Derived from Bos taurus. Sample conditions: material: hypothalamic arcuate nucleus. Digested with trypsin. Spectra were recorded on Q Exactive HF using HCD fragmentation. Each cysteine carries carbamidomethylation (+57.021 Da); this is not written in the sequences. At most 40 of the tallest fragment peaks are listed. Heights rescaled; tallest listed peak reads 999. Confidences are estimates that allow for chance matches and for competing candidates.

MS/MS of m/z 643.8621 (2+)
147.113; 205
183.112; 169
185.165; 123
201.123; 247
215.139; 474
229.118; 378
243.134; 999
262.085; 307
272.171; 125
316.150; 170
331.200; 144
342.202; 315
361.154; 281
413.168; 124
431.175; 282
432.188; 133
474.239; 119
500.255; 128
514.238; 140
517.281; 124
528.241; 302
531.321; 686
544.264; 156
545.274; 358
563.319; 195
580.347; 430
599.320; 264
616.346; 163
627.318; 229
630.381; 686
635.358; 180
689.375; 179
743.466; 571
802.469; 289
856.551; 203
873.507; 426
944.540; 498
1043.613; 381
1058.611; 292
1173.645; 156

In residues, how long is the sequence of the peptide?
Length: 12 residues.

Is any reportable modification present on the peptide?
None to report.

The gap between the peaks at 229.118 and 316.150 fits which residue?
The step is 87.032; serine (S) has residue mass 87.032 and matches it.

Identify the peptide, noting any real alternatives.
LDSDLIVPTSVK
ID confidence: 0.99

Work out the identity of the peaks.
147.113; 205 y1
183.112; 169 ?
185.165; 123 ?
201.123; 247 a2
215.139; 474 ?
229.118; 378 b2
243.134; 999 ?
262.085; 307 ?
272.171; 125 ?
316.150; 170 b3
331.200; 144 ?
342.202; 315 internal DLI
361.154; 281 ?
413.168; 124 b4-H2O
431.175; 282 b4
432.188; 133 ?
474.239; 119 ?
500.255; 128 ?
514.238; 140 ?
517.281; 124 ?
528.241; 302 ?
531.321; 686 y5
544.264; 156 b5
545.274; 358 ?
563.319; 195 ?
580.347; 430 ?
599.320; 264 ?
616.346; 163 ?
627.318; 229 ?
630.381; 686 y6
635.358; 180 parent-NH3++
689.375; 179 ?
743.466; 571 y7
802.469; 289 ?
856.551; 203 y8
873.507; 426 ?
944.540; 498 ?
1043.613; 381 ?
1058.611; 292 y10
1173.645; 156 y11

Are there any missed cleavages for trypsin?
The peptide contains none.